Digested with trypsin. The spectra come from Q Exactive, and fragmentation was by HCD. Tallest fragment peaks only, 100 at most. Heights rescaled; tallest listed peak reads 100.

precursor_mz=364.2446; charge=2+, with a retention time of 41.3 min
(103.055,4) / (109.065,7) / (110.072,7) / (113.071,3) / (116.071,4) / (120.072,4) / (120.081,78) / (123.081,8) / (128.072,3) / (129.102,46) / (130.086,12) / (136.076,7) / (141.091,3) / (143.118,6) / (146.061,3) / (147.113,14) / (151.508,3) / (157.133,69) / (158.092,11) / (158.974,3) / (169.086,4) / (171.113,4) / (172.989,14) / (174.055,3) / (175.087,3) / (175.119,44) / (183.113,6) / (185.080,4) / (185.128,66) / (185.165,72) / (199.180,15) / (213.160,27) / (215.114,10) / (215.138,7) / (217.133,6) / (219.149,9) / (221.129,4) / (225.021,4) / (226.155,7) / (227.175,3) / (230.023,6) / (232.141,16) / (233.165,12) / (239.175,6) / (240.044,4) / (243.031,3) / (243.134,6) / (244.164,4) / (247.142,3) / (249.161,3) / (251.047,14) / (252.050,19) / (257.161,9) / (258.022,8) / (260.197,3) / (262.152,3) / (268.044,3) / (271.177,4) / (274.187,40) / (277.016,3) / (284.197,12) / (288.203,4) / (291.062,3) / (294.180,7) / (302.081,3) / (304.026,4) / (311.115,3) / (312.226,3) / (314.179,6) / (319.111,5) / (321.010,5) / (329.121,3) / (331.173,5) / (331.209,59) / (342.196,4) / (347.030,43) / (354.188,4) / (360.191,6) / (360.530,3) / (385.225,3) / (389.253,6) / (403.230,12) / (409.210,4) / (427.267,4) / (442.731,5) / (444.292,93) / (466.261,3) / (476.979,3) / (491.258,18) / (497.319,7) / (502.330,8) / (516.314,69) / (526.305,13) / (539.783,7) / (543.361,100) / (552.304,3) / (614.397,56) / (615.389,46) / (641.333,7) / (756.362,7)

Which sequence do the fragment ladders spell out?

Precursor: m/z 364.2446; charge: 2+; neutral mass: 726.475 Da.

y series read C-terminus first; origin at water plus a proton (19.018):
y1 175.119: +156.101 = R
y2 232.141: +57.022 = G
y3 331.209: +99.068 = V
y4 444.292: +113.083 = L/I
y5 543.361: +99.069 = V
y6 614.397: +71.036 = A
MH+ - last y ion: 113.08 = L/I

b ladder as read from the N-terminus, with a proton (1.007) as the base:
b2 185.128: +184.121 = perhaps A + L/I (order unknown)
b3 284.197: +99.069 = V

So the match is LAVLVGR, and its mass works out to 726.475 Da. The masses do not tell L from I, so that choice is not read from the ladders.

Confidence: high
Fragment assignments:
175.119 y1
232.141 y2
331.209 y3
444.292 y4
543.361 y5
614.397 y6
185.128 b2
284.197 b3
158.092 y1-17
215.114 y2-17
314.179 y3-17
427.267 y4-17
157.133 a2
312.226 int(VLV)